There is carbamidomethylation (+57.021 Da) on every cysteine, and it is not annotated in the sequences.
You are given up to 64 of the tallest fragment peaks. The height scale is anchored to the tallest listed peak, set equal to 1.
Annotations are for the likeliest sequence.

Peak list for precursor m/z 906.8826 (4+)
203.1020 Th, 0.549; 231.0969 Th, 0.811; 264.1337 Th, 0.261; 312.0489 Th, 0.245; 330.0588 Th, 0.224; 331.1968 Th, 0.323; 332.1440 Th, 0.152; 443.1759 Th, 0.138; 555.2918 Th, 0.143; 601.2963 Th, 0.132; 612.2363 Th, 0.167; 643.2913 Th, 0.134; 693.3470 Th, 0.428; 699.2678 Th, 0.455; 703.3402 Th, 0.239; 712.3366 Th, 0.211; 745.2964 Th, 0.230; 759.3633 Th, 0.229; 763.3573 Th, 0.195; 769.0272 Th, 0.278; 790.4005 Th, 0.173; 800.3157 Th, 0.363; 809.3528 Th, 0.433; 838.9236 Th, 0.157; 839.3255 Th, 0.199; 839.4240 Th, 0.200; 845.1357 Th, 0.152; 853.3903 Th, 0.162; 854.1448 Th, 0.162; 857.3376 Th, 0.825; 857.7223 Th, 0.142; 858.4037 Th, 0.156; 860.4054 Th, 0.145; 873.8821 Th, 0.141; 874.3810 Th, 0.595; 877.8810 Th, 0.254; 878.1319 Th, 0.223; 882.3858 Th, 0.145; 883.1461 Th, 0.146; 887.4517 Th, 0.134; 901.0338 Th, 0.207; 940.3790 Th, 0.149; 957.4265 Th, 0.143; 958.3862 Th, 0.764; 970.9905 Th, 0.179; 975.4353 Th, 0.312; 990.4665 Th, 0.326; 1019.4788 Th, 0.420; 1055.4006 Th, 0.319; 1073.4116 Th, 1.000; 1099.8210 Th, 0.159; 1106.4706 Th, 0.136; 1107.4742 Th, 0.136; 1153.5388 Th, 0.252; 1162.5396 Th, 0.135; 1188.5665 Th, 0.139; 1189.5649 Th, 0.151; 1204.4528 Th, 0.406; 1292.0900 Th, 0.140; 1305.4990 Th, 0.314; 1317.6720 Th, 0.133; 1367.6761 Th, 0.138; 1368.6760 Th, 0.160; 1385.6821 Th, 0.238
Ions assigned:
203.1020 → a2
231.0969 → b2
331.1968 → y3
332.1440 → b3
443.1759 → b4-H2O
601.2963 → y6-H3PO4
612.2363 → y5
643.2913 → b6-H2O
693.3470 → b13-H3PO4++
699.2678 → y6
745.2964 → y14++
759.3633 → y8-H3PO4
790.4005 → b15-H3PO4++
800.3157 → y7
838.9236 → b16-H3PO4++
839.3255 → y8-H2O
839.4240 → b16-H3PO4++ 13C
857.3376 → y8
860.4054 → y9-H3PO4
882.3858 → parent-H3PO4++++
887.4517 → b17-H3PO4++
940.3790 → y9-H2O
958.3862 → y9
975.4353 → y10-H3PO4
990.4665 → b9
1019.4788 → b19-H3PO4++
1055.4006 → y10-H2O
1073.4116 → y10
1106.4706 → y11-H3PO4
1107.4742 → y11-H3PO4 13C
1188.5665 → b11
1189.5649 → b11 13C
1204.4528 → y11
1305.4990 → y12
1385.6821 → b13-H3PO4
Peptide: TETESISKNPTKS(+79.97)PPPPPS(+79.97)PSTMDTGTSNS(+79.97)PSK (80%); alternatively TETESISKNPTKS(+79.97)PPPPPS(+79.97)PSTMDTGTSNSPS(+79.97)K (5%); alternatively TETESISKNPTKS(+79.97)PPPPPS(+79.97)PSTMDTGTS(+79.97)NSPSK (5%)
Measured neutral mass: 3623.501 Da

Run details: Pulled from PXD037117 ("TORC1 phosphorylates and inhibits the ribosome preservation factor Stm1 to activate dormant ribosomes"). Species listed for the study: Saccharomyces cerevisiae and Homo sapiens. The sample: extract: phosphopeptides (Fe(III)-IMAC enrichment). Instrument used: Orbitrap Fusion Lumos.